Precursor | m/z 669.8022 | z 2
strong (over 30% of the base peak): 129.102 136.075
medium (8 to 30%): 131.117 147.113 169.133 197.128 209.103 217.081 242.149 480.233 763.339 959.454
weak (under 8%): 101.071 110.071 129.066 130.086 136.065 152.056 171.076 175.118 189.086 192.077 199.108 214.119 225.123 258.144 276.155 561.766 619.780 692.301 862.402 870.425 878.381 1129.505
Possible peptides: {"TDYPVAC(+57.02)NAAEK": "99%"}
Chemical formula: C56H87N15O21S; Calculated monoisotopic mass: 1337.5922 Da; Error: -1.7 ppm; Explained intensity: 70%; Source protein: glutamate-5-semialdehyde dehydrogenase (PANT1444_LOCUS20905, A0A7S0I574); Position in protein: 257-268; Organism: Phaeocystis antarctica; Measured neutral mass: 1337.590 Da
Labelled peaks: 129.102 -> y1-H2O | 130.086 -> y1-NH3 | 136.075 -> imm. Y | 147.113 -> y1 | 169.133 -> internal PV-CO | 189.086 -> a2 | 197.128 -> internal PV | 217.081 -> b2 | 258.144 -> y2-H2O | 276.155 -> y2 | 480.233 -> y9++ | 561.766 -> y10++ | 692.301 -> y6 | 763.339 -> y7 | 862.402 -> y8 | 959.454 -> y9

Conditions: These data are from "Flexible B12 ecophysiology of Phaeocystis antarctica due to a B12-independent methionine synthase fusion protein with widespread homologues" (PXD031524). Source organism: Phaeocystis antarctica. Proteins were proteolysed with trypsin. MS used: Q Exactive.